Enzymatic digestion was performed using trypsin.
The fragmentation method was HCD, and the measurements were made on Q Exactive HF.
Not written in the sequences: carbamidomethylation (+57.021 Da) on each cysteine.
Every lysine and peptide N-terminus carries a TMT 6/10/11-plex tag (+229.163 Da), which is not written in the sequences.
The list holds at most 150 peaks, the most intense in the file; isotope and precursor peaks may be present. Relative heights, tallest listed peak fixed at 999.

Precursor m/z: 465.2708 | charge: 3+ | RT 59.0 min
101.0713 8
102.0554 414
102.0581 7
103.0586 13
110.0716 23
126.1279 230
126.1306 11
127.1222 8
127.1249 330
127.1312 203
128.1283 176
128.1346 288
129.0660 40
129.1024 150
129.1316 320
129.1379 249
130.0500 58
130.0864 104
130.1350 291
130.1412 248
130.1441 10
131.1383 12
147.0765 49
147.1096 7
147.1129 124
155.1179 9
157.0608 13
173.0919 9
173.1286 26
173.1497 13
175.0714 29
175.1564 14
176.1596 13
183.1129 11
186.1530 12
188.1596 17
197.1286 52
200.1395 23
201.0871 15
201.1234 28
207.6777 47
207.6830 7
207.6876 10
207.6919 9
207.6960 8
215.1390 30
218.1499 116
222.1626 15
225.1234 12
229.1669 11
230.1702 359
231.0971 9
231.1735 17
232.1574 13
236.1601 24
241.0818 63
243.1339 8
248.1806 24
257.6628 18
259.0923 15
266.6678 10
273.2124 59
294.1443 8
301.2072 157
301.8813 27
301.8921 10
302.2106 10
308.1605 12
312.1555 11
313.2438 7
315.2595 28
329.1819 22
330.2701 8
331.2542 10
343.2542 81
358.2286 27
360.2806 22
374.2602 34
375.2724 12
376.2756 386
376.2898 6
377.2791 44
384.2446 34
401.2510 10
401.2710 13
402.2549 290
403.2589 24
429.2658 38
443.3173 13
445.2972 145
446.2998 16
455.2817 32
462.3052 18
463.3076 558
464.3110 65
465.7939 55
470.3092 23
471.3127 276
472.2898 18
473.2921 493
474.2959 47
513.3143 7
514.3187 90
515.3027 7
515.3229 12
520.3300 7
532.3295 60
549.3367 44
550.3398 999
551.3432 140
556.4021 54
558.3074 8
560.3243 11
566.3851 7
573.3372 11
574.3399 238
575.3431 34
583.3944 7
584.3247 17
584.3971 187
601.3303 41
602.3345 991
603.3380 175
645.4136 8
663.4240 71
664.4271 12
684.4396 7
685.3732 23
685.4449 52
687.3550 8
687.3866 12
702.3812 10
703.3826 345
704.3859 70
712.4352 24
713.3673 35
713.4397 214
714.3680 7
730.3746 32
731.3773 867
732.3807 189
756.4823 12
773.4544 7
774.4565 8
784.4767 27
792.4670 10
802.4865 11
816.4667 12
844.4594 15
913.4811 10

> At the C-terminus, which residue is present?
Lysine, written K.

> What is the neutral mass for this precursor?
1392.791 Da, obtained as 3 × (m/z − 1.00728).

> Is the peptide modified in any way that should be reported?
No reportable modification.

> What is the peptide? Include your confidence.
  ATAEEISSK, probability 0.99

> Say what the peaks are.
102.0554: immonium E, 103.0586: immonium E isotope, 126.1279: tag reporter, 126.1306: tag reporter, 127.1222: tag reporter, 127.1249: tag reporter, 127.1312: tag reporter, 128.1283: tag reporter, 128.1346: tag reporter, 129.1316: tag reporter, 129.1379: tag reporter, 130.1350: tag reporter, 130.1412: tag reporter, 130.1441: tag reporter, 131.1383: tag reporter, 147.0765: internal SS-CO, 157.0608: internal SS-H2O, 173.0919: internal TA, 173.1286: internal IS-CO, 175.0714: internal SS, 183.1129: internal IS-H2O, 201.0871: internal AE, 201.1234: internal IS, 215.1390: internal EI-CO, 225.1234: internal EI-H2O, 230.1702: whole tag, 231.0971: internal EE-CO, 231.1735: whole tag isotope, 232.1574: y2++, 241.0818: internal EE-H2O, 243.1339: internal EI, 259.0923: internal EE, 266.6678: y3-H2O++, 273.2124: a1, 301.2072: b1, 302.2106: b1 isotope, 374.2602: a2, 376.2756: y1, 377.2791: y1 isotope, 384.2446: b2-H2O, 402.2549: b2, 403.2589: b2 isotope, 445.2972: a3, 446.2998: a3 isotope, 455.2817: b3-H2O, 463.3076: y2, 464.3110: y2 isotope, 473.2921: b3, 474.2959: b3 isotope, 532.3295: y3-H2O, 550.3398: y3, 551.3432: y3 isotope, 574.3399: a4, 575.3431: a4 isotope, 584.3247: b4-H2O, 602.3345: b4, 603.3380: b4 isotope, 645.4136: y4-H2O, 663.4240: y4, 664.4271: y4 isotope, 703.3826: a5, 704.3859: a5 isotope, 713.3673: b5-H2O, 714.3680: b5-H2O isotope, 731.3773: b5, 732.3807: b5 isotope, 774.4565: y5-H2O, 792.4670: y5, 816.4667: a6, 844.4594: b6, 913.4811: b7-H2O